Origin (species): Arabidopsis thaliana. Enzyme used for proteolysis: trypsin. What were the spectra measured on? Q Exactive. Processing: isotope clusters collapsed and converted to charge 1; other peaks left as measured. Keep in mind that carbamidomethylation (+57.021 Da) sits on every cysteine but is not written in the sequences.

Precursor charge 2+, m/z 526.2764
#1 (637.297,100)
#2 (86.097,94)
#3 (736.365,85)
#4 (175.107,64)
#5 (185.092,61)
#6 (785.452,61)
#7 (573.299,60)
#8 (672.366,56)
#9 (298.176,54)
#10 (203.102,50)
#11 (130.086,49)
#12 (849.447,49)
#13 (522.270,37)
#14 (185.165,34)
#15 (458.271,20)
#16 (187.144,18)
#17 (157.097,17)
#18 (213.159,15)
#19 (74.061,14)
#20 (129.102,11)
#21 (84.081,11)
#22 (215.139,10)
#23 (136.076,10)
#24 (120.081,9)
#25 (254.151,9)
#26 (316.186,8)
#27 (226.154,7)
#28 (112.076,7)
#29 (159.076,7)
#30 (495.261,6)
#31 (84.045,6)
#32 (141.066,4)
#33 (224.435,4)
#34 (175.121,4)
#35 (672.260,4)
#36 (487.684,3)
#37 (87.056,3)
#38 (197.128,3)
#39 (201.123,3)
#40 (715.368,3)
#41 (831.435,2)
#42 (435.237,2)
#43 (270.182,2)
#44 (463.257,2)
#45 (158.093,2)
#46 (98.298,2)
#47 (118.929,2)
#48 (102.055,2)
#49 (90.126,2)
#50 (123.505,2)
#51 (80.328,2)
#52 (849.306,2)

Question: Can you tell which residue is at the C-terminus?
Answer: R, that is, arginine.

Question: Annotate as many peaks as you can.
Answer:
175.121 → y1 +R
435.237 → y3 +M[Oxidation]L
522.270 → y4 +S
637.297 → y5 +D
736.365 → y6 +V
849.447 → y7 +L
203.102 → b2 +TT
316.186 → b3 +L
158.093 → y1-NH3
458.271 → y4-CH4SO
573.299 → y5-CH4SO
672.366 → y6-CH4SO
785.452 → y7-CH4SO
831.435 → y7-H2O
185.092 → b2-H2O
298.176 → b3-H2O
74.061 → a1
175.107 → a2
185.165 → LV-CO internal
187.144 → TL-CO internal
197.128 → TL-H2O internal
213.159 → LV internal
215.139 → TL internal
86.097 → Imm-L/I

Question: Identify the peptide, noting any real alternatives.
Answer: TTLVDSM[Oxidation]LR, 0.99

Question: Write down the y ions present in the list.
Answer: y1, y3, y4, y5, y6 and y7.